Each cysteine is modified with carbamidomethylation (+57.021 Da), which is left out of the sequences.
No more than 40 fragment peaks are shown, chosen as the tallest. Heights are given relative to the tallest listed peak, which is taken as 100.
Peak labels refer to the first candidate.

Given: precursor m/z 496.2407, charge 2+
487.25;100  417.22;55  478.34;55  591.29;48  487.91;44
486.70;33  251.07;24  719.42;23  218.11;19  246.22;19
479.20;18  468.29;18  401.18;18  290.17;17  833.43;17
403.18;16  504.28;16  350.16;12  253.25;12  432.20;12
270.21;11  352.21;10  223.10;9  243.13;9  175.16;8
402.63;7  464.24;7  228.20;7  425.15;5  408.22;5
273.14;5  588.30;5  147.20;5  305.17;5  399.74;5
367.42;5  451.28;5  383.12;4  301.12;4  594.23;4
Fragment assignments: prec-H2O++ at 487.25, y7++ at 417.22, y5 at 591.29, y6 at 719.42, b4 at 401.18, y2 at 290.17, y7 at 833.43, y3 at 403.18, y4 at 504.28, y1 at 175.16, y7-H2O++ at 408.22, b4-H2O at 383.12
Matches: {"SANQSTIDR": 0.99}
Mods: none
Share of listed intensity explained: 47%
Cleavages seen: 7 of 8
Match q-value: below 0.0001
Source protein: histidine kinase (AB1Y20_010447, A0AB34IPK4)
Residues: 927-935
Organism: Prymnesium parvum

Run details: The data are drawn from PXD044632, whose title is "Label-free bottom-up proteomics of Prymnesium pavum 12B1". Sampled organism(s): Prymnesium parvum. Recorded for this sample: strain: 12B1; material: lyophilized cell pellet; extract: tryptic peptides (urea/SDS lysate). The sample was digested using trypsin. Which instrument and fragmentation? Orbitrap Fusion and CID. Fragment masses are of low resolution, good to about 0.5 m/z.